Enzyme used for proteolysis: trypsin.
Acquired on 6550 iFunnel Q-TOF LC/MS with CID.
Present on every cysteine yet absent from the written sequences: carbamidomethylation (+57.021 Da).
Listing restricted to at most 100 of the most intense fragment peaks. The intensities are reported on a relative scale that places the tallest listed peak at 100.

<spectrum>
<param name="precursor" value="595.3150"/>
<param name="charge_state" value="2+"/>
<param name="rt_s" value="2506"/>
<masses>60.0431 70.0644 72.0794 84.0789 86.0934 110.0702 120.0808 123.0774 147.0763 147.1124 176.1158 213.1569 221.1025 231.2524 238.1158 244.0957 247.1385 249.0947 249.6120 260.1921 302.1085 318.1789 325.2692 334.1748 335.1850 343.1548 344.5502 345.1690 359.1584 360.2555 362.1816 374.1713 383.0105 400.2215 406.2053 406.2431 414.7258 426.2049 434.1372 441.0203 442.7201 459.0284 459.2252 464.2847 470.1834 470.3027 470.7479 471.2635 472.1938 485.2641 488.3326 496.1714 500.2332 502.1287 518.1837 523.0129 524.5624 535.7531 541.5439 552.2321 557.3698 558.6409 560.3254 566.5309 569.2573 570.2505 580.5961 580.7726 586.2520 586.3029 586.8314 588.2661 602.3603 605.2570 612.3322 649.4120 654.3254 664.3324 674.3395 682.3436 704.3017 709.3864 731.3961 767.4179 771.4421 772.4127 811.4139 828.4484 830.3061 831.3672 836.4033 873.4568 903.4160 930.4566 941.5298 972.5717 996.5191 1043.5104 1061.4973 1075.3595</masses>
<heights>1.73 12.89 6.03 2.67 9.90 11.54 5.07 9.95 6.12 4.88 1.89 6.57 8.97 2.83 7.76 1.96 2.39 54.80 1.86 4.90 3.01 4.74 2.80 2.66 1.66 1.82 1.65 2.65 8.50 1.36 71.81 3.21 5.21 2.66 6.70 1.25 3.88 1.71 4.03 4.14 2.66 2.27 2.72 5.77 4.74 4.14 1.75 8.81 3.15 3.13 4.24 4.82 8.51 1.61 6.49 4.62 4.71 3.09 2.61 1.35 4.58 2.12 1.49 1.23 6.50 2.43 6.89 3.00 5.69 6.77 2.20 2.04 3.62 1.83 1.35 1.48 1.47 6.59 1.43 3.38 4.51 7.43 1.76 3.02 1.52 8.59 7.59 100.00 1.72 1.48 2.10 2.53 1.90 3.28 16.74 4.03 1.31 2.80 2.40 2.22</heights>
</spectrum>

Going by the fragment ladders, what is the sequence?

The precursor has m/z 595.3150 and charge 2+, which gives a neutral mass of 1188.615 Da.

y-ion ladder, read starting at the C-terminus, from H2O plus a proton (19.018):
y1 147.1124: +128.0946 = K
y2 260.1921: +113.0797 = L/I
y? 602.3603: +342.1682 = tentatively R + W, order unknown
y? 731.3961: +129.0358 = E
y? 828.4484: +97.0523 = P
y? 941.5298: +113.0814 = L/I
Mass difference, last y ion to MH+: 248.09 = tentatively M(+15.99) + T, order unknown

Reading the b ions from the N-terminus, with a proton (1.007) as the start:
b2 249.0947: +248.0874 = tentatively M(+15.99) + T, order unknown
b3 362.1816: +113.0869 = L/I
b5 588.2661: +226.0845 = tentatively E + P, order unknown
b7 831.3672: +243.1011 = tentatively D + Q, or E + N, or G + W, order unknown
b9 1043.5104: +212.1432 = tentatively L/I + V, order unknown
Last b ion to MH+ minus water: 128.10 = K

From b 831.3672, y 260.1921 and the neutral mass: 99.07 = V

So far the sequence reads [gap 248.0874]LPE[gap 243.1011]VLK, with masses in place of the unread parts. L = Leu or Ile.

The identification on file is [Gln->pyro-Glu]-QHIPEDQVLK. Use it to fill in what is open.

248.0874: [Gln->pyro-Glu]-QH, 248.091 by calculation
243.1011: DQ, 243.086 by calculation
Its calculated mass is 1188.614 Da, and the precursor gives 1188.615.

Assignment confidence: 0.99
Peak labels:
mz,ion
70.0644,imm. P
72.0794,imm. V
110.0702,imm. H
147.1124,y1
221.1025,a2
249.0947,b2
260.1921,y2
343.1548,b6-H2O^2+
362.1816,b3
414.7258,y7^2+
470.1834,int PEDQ
470.3027,y4-NH3
471.2635,y8^2+
569.2573,int PEDQV
586.3029,precursor-H2O^2+
588.2661,b5
602.3603,y5
682.3436,int PEDQVL
731.3961,y6
811.4139,y7-NH3
828.4484,y7
831.3672,b7
941.5298,y8
1043.5104,b9